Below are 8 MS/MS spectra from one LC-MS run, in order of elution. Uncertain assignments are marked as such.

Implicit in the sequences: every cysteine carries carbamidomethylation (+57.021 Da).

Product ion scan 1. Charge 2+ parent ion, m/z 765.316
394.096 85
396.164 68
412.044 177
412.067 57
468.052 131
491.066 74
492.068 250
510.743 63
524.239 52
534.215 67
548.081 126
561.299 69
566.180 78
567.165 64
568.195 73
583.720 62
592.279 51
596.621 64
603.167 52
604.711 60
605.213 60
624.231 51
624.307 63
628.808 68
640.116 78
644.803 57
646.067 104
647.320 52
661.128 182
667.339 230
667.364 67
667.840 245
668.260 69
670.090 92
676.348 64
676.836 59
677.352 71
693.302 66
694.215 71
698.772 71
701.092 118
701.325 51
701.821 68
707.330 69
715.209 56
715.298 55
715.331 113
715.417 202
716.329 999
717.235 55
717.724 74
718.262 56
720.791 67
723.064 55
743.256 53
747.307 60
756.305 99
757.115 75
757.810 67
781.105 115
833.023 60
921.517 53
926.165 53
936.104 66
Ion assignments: y6 (715.417), y11++ (693.302), y8-H3PO4 (921.517), b7-H3PO4 (717.235), p-H3PO4++ (716.329), p-H2O++ (756.305)
Match: GSS[Phospho]AQHS[Phospho]PSSLRR [toss-up, 50%]; alternatively GS[Phospho]SAQHS[Phospho]PSSLRR [long shot, 35%]; alternatively other [long shot, 15%]
Organism: Homo sapiens
Observed mass: 1528.617 Da

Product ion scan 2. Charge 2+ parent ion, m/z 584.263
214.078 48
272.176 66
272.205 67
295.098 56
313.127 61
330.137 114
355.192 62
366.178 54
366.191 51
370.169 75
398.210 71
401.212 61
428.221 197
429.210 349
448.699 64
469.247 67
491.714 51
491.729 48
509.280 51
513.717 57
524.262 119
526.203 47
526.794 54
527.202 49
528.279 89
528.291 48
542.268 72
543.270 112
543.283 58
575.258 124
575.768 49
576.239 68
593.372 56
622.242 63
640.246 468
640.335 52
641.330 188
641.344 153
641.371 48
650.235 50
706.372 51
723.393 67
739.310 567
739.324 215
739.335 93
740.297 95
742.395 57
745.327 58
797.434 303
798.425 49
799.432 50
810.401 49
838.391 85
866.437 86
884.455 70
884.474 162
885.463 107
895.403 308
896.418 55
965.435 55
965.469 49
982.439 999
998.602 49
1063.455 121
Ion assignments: y2 +PR (272.176), y4 +SS[Phospho] (526.203), y5 +N (640.246), y6 +V (739.310), y7 +V (838.391), y8 +G (895.403), y9 +S (982.439), y9++ (491.714), b4 (330.137), b5 +V (429.210), b6 +V (528.279), y4-H3PO4 (428.221), y5-H3PO4 (542.268), y5-H2O (622.242), y6-H3PO4 (641.330), y8-H3PO4 (797.434), y9-H3PO4 (884.455), a5 (401.212), p-H2O++ (575.258)
Match: NASGVVNSS[Phospho]PR [very likely, 85%]; alternatively NASGVVNS[Phospho]SPR [long shot, 10%]
Matched intensity: 57%
Bonds covered: 7 of 10
Organism: Homo sapiens
Observed mass: 1166.511 Da

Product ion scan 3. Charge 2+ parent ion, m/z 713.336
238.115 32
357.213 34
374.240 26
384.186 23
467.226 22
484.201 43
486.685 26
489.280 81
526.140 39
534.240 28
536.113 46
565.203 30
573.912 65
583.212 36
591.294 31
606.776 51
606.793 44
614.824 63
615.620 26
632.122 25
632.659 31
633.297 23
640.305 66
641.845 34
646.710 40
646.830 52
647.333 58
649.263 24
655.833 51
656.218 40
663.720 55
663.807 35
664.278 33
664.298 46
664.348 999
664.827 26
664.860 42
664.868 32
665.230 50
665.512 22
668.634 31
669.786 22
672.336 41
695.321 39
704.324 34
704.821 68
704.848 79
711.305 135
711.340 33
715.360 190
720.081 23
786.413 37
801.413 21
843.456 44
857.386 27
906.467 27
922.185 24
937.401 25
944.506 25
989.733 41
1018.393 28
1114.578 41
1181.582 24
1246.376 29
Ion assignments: y4 (374.240), y7 +PED (715.360), y8 +K (843.456), y9 +T (944.506), y11++ +S[Phospho]T (606.776), y12++ +N (663.807), b5 (583.212), b6 +K (711.305), b8 +PE (937.401), y4-NH3 (357.213), y11-H3PO4 (1114.578), b4-H3PO4 (384.186), b5-H2O (565.203), b12-H3PO4 (1181.582), b12-H3PO4++ (591.294), p-H3PO4++ (664.348), p-H2O++ (704.324), p-NH3++ (704.821)
Match: VNS[Phospho]TTKPEDGGLK [likely, 70%]; alternatively VNST[Phospho]TKPEDGGLK [long shot, 30%]
Organism: Homo sapiens
Observed mass: 1424.657 Da

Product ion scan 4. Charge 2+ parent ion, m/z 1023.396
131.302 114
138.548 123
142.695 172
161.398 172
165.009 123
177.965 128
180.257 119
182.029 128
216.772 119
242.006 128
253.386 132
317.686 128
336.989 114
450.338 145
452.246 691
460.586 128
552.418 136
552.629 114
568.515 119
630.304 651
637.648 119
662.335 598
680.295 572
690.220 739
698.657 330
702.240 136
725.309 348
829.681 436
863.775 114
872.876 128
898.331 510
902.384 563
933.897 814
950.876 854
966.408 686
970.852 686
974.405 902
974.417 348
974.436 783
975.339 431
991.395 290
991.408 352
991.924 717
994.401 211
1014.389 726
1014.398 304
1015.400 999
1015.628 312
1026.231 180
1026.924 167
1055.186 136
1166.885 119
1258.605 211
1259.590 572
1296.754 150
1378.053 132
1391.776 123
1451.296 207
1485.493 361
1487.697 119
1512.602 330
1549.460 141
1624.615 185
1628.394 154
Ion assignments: y6 (662.335), y12 (1258.605), y14 +SS[Phospho] (1512.602), b13 (1485.493), y15-NH3 (1624.615), b6-H3PO4 (690.220), p-H3PO4++ (974.405), p-CH4SO++ (991.395), p-H2O++ (1014.389)
Match: M[Oxidation]PCESS[Phospho]PPESADTPTSTR [long shot, 35%]; alternatively M[Oxidation]PCES[Phospho]SPPESADTPTSTR [long shot, 15%]; alternatively other [toss-up, 50%]
Observed mass: 2044.777 Da

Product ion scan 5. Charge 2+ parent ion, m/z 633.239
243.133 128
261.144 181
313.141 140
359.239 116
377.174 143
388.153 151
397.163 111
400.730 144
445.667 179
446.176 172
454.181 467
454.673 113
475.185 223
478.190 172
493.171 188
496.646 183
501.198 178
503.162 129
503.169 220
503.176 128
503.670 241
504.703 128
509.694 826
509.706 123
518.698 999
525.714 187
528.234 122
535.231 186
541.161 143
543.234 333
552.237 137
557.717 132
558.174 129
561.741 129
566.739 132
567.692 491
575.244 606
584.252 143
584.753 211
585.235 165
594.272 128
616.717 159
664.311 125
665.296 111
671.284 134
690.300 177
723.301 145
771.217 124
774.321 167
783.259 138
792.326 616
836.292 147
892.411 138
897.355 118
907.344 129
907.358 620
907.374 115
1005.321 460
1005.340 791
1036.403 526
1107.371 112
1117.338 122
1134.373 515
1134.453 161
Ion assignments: y2 +EL (261.144), b5 (594.272), b8 +S[Phospho]ED (1005.340), b8++ (503.169), b9 +E (1134.373), b9++ (567.692), y2-H2O (243.133), b7-H3PO4 (792.326), b8-H3PO4 (907.358), b8-H3PO4++ (454.181), b9-H3PO4 (1036.403), b9-NH3 (1117.338), b9-H3PO4++ (518.698), p-H3PO4++ (584.252), b8++ M+1 (503.670)
Match: VHNQDS[Phospho]EDEL [very likely, 90%]
Matched intensity: 41%
Bonds covered: 3 of 9
Organism: Homo sapiens
Observed mass: 1264.463 Da

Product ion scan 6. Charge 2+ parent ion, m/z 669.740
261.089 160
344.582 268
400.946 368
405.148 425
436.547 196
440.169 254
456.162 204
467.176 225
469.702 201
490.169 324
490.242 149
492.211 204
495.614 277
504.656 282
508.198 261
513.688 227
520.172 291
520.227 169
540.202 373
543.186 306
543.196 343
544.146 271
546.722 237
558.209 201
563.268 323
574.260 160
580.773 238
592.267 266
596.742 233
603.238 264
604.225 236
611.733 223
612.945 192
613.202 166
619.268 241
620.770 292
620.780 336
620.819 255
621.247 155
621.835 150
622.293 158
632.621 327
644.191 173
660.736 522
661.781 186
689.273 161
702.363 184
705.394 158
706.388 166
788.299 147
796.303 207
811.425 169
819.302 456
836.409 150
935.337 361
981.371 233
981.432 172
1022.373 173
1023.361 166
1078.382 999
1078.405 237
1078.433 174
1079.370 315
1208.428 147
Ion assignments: y4 (456.162), y5 +S (543.196), y7 +FE (819.302), y10 +GSD (1078.382), y11++ +E (604.225), b2 +ME (261.089), b4 +GS (405.148), b5 +D (520.172), y6-H3PO4 (574.260), p-H2O++ (660.736)
Match: MEGSDFESS[Phospho]GGR [likely, 75%]; alternatively MEGSDFES[Phospho]SGGR [long shot, 20%]
Organism: Homo sapiens
Observed mass: 1337.465 Da

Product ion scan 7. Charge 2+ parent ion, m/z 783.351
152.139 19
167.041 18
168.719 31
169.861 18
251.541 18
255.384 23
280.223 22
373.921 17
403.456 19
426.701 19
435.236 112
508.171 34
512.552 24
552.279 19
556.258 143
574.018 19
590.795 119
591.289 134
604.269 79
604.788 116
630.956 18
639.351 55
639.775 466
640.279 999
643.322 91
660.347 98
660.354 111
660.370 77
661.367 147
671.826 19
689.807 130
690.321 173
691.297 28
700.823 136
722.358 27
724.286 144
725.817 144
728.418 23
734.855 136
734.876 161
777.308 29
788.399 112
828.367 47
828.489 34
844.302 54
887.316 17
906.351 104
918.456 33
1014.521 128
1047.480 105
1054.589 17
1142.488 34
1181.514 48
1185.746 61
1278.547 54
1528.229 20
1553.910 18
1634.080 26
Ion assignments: y3 +PYR (435.236), y5 +PQ (660.347), y6 +Q (788.399), y9 +S[Phospho]PE (1181.514), y10 +P (1278.547), y10++ (639.775), b8 (906.351), y5-NH3 (643.322), y10-H3PO4++ (590.795)
Match: TSVPS[Phospho]PEQPQPYR [very likely, 90%]
Matched intensity: 23%
Bonds covered: 5 of 12
Organism: Homo sapiens
Observed mass: 1564.687 Da

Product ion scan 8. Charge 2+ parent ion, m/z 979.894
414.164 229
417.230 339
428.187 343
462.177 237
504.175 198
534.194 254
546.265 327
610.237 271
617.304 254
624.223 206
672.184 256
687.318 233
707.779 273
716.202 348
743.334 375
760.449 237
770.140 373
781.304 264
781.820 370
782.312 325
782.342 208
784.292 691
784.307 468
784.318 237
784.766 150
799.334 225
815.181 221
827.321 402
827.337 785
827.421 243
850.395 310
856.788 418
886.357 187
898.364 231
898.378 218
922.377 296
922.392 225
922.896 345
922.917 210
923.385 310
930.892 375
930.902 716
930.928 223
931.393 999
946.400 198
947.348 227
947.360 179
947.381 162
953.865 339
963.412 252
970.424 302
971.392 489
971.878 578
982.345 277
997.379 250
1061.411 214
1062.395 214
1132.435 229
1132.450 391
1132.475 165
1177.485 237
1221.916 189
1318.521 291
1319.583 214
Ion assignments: y4 (546.265), y5 +A (617.304), y6 +S[Phospho] (784.292), y7 +Y (947.360), y8 +N (1061.411), y9 +A (1132.435), y10 +W (1318.521), b7 (827.337), b8 +A (898.364), y8-H3PO4 (963.412), y11-H2O++ (707.779), b6-NH3 (624.223), a7 (799.334), p-H3PO4++ (930.902), p-NH3++ (971.392)
Match: [Gln->pyro-Glu]-QASEQNWANYS[Phospho]AEQNR [toss-up, 60%]; alternatively [Gln->pyro-Glu]-QASEQNWANY[Phospho]SAEQNR [long shot, 30%]
Organism: Homo sapiens
Observed mass: 1957.773 Da

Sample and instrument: The material is from Homo sapiens. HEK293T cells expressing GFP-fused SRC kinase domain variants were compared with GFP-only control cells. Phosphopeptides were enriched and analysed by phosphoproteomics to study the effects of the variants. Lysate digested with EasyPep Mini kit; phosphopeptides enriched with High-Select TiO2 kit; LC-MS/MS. Recorded for this sample: strain: HEK293T; material: cell lysate; extract: TiO2 phosphopeptide enrichment; genotype: GFP only (control). Enzymatic digestion was performed using trypsin.